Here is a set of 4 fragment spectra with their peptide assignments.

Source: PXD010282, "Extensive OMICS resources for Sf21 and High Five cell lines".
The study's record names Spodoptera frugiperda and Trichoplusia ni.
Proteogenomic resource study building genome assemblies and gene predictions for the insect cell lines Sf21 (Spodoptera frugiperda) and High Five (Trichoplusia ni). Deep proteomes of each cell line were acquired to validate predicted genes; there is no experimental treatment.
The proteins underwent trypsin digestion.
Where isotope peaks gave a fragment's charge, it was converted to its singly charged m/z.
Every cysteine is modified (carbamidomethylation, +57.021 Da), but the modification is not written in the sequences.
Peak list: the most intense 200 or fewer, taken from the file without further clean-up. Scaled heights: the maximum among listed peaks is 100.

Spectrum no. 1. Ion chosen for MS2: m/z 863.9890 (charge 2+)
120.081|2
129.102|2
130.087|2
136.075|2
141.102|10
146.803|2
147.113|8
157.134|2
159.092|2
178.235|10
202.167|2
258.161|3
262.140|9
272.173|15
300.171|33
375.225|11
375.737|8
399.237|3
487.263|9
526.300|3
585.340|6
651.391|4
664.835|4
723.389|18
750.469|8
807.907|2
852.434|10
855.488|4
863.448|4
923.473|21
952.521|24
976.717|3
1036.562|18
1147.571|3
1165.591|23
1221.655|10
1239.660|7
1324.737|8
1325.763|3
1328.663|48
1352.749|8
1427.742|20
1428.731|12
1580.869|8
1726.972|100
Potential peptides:
#1 RGQPVLVSDVSTILDK - 99%
Share of listed intensity explained: 40% | Bond coverage: 8 of 15 | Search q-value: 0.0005 | Residues the ladder does not order: R1-L6, S8-D9, S11-T12
Labelled peaks:
| m/z | ion |
|---|---|
| 1726.972 | precursor |
| 952.521 | b9 |
| 375.225 | y3 |
| 1221.655 | b12-H2O |
| 262.140 | y2 |
| 1580.869 | b15 |
| 147.113 | y1 |
| 750.469 | b7 |
| 1352.749 | b13 |
| 1239.660 | b12 |
| 855.488 | precursor-NH3++ |
| 651.391 | b6 |
| 526.300 | b10++ |
| 129.102 | y1-H2O |
| 130.087 | y1-NH3 |

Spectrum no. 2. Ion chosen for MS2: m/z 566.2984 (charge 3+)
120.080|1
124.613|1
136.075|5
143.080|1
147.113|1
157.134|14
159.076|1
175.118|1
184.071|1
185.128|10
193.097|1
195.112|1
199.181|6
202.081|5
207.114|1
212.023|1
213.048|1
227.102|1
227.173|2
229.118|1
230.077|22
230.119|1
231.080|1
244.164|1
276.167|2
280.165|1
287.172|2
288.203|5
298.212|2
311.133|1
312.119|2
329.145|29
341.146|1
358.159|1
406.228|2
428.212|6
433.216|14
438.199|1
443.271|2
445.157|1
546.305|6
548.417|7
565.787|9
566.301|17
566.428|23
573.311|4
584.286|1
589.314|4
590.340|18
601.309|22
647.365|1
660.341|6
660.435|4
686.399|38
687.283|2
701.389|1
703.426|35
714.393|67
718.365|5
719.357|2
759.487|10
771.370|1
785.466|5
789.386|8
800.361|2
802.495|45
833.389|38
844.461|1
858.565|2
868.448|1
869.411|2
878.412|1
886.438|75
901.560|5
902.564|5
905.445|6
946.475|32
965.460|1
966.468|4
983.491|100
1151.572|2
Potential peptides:
#1 ERFPALPPENIGNSR - 99%
Share of listed intensity explained: 53% | Bond coverage: 9 of 14 | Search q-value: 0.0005 | Residues the ladder does not order: E1-F3, P4-A5, I11-N13
Labelled peaks:
| m/z | ion |
|---|---|
| 983.491 | y9 |
| 886.438 | y8 |
| 714.393 | b6 |
| 686.399 | a6 |
| 601.309 | b5 |
| 566.301 | precursor+++ |
| 433.216 | b3 |
| 157.134 | int. AL-CO |
| 185.128 | int. AL |
| 789.386 | y7 |
| 660.341 | y6 |
| 546.305 | y5 |
| 202.081 | int. NS |
| 718.365 | b13++ |
| 573.311 | a5 |
| 966.468 | y9-NH3 |
| 869.411 | y8-NH3 |
| 1151.572 | b10 |
| 406.228 | b7++ |
| 195.112 | int. PP |
| 771.370 | y7-H2O |
| 184.071 | int. NS-H2O |
| 227.102 | int. PE |
| 584.286 | b5-NH3 |
| 438.199 | int. PPEN |
| 341.146 | int. PEN |
| 175.118 | y1 |
| 120.080 | F immonium |

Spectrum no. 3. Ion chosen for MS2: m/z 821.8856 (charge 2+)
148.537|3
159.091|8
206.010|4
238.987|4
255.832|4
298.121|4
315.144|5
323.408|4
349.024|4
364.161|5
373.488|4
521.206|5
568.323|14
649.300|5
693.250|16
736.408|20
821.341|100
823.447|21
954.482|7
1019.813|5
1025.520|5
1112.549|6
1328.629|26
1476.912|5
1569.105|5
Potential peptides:
#1 WQSESAMSPAPPAQR - 90%
Share of listed intensity explained: 33% | Bond coverage: 6 of 14 | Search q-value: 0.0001 | Residues the ladder does not order: W1-Q2, S3-E4, M7-S8, P9-A10, P11-R15
Labelled peaks:
| m/z | ion |
|---|---|
| 1328.629 | y13 |
| 736.408 | y7 |
| 568.323 | y5 |
| 159.091 | W immonium |
| 954.482 | y9 |
| 1112.549 | y11 |
| 1025.520 | y10 |
| 315.144 | b2 |
| 298.121 | b2-NH3 |

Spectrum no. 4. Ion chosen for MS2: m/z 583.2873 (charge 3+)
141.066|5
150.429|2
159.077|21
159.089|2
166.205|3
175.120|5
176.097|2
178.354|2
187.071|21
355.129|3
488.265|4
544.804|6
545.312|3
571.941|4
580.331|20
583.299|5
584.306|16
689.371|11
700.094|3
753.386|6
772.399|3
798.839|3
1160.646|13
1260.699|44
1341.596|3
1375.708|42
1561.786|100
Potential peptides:
#1 GEGEDTALSVSHRPHR - 90%
Share of listed intensity explained: 76% | Bond coverage: 7 of 15 | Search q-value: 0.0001 | Residues the ladder does not order: G1-E2, G3-E4, S9-H15
Labelled peaks:
| m/z | ion |
|---|---|
| 1561.786 | y14 |
| 1260.699 | y11 |
| 1375.708 | y12 |
| 187.071 | b2 |
| 159.077 | a2 |
| 580.331 | y10++ |
| 544.804 | y9++ |
| 175.120 | y1 |
| 488.265 | y8++ |
| 772.399 | y6-NH3 |
| 355.129 | b4-H2O |